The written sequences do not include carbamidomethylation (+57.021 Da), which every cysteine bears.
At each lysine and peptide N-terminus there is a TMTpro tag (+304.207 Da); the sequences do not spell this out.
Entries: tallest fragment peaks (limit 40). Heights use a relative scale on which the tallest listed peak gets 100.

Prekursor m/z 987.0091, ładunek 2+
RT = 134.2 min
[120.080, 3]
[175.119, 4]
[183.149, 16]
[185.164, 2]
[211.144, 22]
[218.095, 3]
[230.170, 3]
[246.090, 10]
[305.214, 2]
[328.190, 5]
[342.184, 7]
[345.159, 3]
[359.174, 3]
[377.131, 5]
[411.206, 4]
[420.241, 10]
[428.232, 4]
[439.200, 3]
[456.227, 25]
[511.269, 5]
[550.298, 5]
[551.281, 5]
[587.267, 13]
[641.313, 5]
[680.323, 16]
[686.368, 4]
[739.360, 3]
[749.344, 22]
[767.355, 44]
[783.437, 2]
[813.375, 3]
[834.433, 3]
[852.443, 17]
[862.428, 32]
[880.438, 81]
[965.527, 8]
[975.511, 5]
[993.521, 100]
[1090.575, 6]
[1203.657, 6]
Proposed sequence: DMESLLPLMNMVIY
Confidence: almost certain, 99%
Also possible: none
Modified residues: only the fixed ones; Chemical formula: C82[13C]7H146N16[15N]2O25S3; Calculated mass: 1972.0044 Da; Error: -0.4 ppm; Explained intensity: 90%; Backbone bonds with an ion: 8 of 13; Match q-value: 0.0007; Protein match: PAT complex subunit CCDC47 (Ccdc47, Q9D024); Measured neutral mass: 1972.004 Da; Termini: one end was not made by the enzyme
Peak assignments: internal-LP-CO 183.149 | internal-LP 211.144 | internal-MN-CO 218.095 | internal-MN 246.090 | cleaved tag 305.214 | internal-PLM 342.184 | internal-NMV 345.159 | internal-LMN 359.174 | internal-MNM 377.131 | b_1 420.241 | internal-PLMN 456.227 | b_2 551.281 | internal-PLMNM 587.267 | b_3 680.323 | a_4 739.360 | b_4-H2O 749.344 | b_4 767.355 | a_5 852.443 | b_5-H2O 862.428 | b_5 880.438 | a_6 965.527 | b_6-H2O 975.511 | b_6 993.521 | b_7 1090.575 | b_8 1203.657

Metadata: organism=Mus musculus. Sample conditions: material: chondrocytes; extract: total protein (unenriched); fraction: 03. For digestion, trypsin was used. The instrument was Orbitrap Fusion Lumos.